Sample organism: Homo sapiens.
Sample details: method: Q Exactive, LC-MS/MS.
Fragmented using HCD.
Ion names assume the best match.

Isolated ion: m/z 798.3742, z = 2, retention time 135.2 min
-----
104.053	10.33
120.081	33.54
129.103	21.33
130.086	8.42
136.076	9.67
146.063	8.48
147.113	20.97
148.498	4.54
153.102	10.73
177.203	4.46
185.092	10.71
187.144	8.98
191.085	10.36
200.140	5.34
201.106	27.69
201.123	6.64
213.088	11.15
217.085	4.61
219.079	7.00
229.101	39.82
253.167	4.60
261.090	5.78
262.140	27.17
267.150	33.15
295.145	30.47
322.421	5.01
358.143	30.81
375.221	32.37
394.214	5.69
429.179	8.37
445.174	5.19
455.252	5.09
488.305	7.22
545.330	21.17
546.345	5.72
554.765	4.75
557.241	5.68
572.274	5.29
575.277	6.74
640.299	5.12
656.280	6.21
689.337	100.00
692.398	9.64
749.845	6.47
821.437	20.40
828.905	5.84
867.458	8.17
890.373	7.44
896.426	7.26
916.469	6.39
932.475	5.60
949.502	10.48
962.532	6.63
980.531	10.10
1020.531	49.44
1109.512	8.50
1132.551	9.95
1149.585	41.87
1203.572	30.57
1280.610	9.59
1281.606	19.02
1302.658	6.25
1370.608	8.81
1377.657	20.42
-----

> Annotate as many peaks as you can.
y12++ 689.337; y9 1020.531; y10 1149.585; internal-PM 229.101; Imm-F 120.081; y3 375.221; internal-PME 358.143; internal-PM-CO 201.106; y2 262.140; y1-H2O 129.103; y5 545.330; y1 147.113; y12 1377.657; y7 821.437; internal-SP 185.092; y8 949.502; a2 191.085; Imm-M 104.053; y10-NH3 1132.551; y6 692.398; y11 1280.610; y1-NH3 130.086; internal-PMEA 429.179; y4 488.305; b2 219.079; internal-ME 261.090; internal-PMEAQ 557.241; y8-NH3 932.475; internal-SPME 445.174

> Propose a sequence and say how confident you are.
MSPMEAQEFGILDK
Probability correct: 99%
Close rivals: none in contention